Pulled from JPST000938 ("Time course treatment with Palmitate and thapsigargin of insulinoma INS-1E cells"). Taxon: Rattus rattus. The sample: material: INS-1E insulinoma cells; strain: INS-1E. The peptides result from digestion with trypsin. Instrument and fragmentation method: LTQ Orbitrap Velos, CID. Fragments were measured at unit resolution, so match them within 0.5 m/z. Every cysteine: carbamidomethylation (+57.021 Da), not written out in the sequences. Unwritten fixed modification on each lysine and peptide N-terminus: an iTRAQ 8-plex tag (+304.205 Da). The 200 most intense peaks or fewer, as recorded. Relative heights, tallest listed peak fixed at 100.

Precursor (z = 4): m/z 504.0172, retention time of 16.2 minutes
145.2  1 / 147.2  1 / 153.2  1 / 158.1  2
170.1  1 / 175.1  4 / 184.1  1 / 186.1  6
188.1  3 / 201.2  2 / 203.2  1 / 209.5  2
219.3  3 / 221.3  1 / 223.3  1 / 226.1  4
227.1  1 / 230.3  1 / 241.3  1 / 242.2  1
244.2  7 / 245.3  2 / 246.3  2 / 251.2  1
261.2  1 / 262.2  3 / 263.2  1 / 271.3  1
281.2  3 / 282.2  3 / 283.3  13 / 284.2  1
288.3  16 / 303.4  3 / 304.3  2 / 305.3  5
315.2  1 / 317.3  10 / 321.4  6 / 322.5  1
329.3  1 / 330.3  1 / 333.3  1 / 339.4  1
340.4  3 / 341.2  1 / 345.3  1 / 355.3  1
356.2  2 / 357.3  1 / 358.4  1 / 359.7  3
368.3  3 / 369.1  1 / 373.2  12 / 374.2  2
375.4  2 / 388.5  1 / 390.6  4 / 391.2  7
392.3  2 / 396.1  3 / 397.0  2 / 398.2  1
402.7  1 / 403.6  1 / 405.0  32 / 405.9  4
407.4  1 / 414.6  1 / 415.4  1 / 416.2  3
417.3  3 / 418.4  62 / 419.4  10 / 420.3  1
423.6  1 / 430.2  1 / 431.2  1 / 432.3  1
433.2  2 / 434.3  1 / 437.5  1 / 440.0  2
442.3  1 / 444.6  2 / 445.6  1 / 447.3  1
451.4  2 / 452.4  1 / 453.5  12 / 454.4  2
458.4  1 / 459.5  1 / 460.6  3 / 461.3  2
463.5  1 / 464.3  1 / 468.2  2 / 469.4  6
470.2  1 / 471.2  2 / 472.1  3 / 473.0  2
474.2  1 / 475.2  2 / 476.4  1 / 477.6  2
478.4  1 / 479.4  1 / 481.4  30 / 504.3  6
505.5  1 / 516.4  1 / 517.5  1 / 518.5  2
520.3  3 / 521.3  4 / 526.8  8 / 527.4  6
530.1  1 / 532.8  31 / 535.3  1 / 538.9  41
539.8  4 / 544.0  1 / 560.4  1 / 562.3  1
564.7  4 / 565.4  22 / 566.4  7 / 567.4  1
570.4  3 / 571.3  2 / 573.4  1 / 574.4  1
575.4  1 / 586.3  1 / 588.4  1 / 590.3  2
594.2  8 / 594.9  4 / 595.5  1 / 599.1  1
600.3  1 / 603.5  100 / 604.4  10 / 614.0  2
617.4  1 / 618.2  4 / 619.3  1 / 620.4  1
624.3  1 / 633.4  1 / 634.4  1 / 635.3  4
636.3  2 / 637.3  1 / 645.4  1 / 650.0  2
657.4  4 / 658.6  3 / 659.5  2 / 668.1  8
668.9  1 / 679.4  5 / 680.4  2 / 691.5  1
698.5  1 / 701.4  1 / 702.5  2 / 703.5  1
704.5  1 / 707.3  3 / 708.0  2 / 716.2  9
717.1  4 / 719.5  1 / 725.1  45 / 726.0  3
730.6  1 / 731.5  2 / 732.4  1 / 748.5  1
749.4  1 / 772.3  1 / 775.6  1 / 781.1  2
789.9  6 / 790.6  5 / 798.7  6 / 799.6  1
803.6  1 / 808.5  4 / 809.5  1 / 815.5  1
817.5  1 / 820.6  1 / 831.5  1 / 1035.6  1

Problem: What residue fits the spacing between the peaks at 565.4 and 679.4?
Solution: Gap 114.0: asparagine (N), residue mass 114.0.

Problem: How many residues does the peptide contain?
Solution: 11 residues.

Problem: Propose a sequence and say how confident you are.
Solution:
  IM[Oxidation]NEEDPEKQR (99%)

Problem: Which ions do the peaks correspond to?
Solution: y1 = 175.1 | b2(2+) = 283.3 | b4(2+) = 405.0 | b1 = 418.4 | b1 13C = 419.4 | y5(2+) = 481.4 | b6(2+) = 526.8 | y10(3+) = 532.8 | y6(2+) = 538.9 | b2 = 565.4 | b2 13C = 566.4 | y7(2+) = 603.5 | y8(2+) = 668.1 | b3 = 679.4 | b3 13C = 680.4 | y9-H2O(2+) or y9-NH3(2+) = 716.2 | y9(2+) = 725.1 | b4 = 808.5 | b4 13C = 809.5

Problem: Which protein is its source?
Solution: PAT complex subunit CCDC47 (Ccdc47, Q5U2X6, Rattus norvegicus), residues 444 to 454.

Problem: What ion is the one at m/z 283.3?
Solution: Peak at m/z 283.3, assigned b2(2+): the first 2 residues (IM), charge 2+.

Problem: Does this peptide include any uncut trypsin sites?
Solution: 1 altogether: after K9.

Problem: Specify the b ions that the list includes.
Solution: b1, b2, b3, b4 and b6.